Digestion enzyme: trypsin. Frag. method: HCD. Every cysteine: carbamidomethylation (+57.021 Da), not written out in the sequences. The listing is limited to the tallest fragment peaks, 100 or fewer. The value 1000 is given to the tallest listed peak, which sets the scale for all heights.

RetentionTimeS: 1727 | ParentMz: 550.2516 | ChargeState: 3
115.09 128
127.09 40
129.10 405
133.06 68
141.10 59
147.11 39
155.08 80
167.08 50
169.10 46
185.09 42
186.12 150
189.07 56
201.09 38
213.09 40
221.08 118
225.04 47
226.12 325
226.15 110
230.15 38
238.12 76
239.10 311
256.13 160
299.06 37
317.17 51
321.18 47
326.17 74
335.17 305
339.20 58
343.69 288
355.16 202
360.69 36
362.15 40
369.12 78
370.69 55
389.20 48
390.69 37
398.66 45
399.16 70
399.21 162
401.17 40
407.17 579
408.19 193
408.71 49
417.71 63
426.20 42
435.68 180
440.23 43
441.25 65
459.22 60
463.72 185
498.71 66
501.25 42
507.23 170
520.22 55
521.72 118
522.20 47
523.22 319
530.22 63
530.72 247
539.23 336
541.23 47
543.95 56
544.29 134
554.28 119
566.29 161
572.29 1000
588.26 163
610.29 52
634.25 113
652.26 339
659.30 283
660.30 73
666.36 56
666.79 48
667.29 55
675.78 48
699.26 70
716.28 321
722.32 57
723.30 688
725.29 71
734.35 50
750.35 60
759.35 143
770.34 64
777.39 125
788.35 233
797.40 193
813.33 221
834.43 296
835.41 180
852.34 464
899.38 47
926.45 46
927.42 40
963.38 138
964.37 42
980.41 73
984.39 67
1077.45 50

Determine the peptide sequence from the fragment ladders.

From precursor m/z 550.2516 and charge 3+, the neutral mass comes to 1647.733 Da.

y ladder, read from the C-terminal end, beginning with water plus a proton (19.018):
y1 147.11: +128.09 = K
y3 408.19: +261.08 = possibly C(+57.02) + T, or M(+15.99) + N (order not shown)
y4 523.22: +115.03 = D
y5 652.26: +129.04 = E
y6 723.30: +71.04 = A
y7 852.34: +129.04 = E
y8 980.41: +128.07 = Q
y9 1077.45: +97.04 = P
Last y ion to whole peptide (MH+): 571.29 = a gap (residues unknown)

b ions in order from the N-terminus, measured from a proton (1.007):
b2 189.07: +188.06 = possibly G + M, or S + T (order not shown)
b3 317.17: +128.10 = K
b5 501.25: +184.08 = possibly P + S (order not shown)
b6 572.29: +71.04 = A
b8 797.40: +225.11 = possibly P + Q (order not shown)
b9 926.45: +129.05 = E

These steps get as far as [188.06]K[184.08]APQEAED[261.08]K, leaving the gaps open.

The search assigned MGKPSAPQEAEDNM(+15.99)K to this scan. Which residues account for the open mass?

- MG: calculated 188.062, observed 188.06
- PS: calculated 184.085, observed 184.08
- NM(+15.99): calculated 261.078, observed 261.08
Peptide mass: 1647.723 Da (calculated).

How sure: firm
Annotation: y1-H2O at 129.10, int. AP-CO at 141.10, y1 at 147.11, int. PS-H2O at 167.08, int. AP at 169.10, int. PS at 185.09, int. GK at 186.12, b2 at 189.07, int. EA at 201.09, int. PQ at 226.12, int. KP at 226.15, y2-CH4SO at 230.15, int. PSA-H2O at 238.12, int. PSA at 256.13, b3 at 317.17, b7-H2O 2+ at 326.17, b7 2+ at 335.17, int. PQE at 355.16, y6 2+ at 362.15, b8-NH3 2+ at 390.69, b8 2+ at 399.21, y3 at 408.19, int. APQE at 426.20, y4-CH4SO at 459.22, b9 2+ at 463.72, b5 at 501.25, y9-CH4SO 2+ at 507.23, y4 at 523.22, y9-H2O 2+ at 530.22, y9-NH3 2+ at 530.72, y9 2+ at 539.23, a6 at 544.29, b6-H2O at 554.28, b6 at 572.29, y5-CH4SO at 588.26, int. PSAPQE at 610.29, y5-H2O at 634.25, y5 at 652.26, y6-CH4SO at 659.30, y12 2+ at 666.79, y13-NH3 2+ at 722.32, y6 at 723.30, y14-H2O 2+ at 750.35, y14 2+ at 759.35, y7-CH4SO at 788.35, b8 at 797.40, y7 at 852.34, b9 at 926.45, y8-NH3 at 963.38, y8 at 980.41, y9 at 1077.45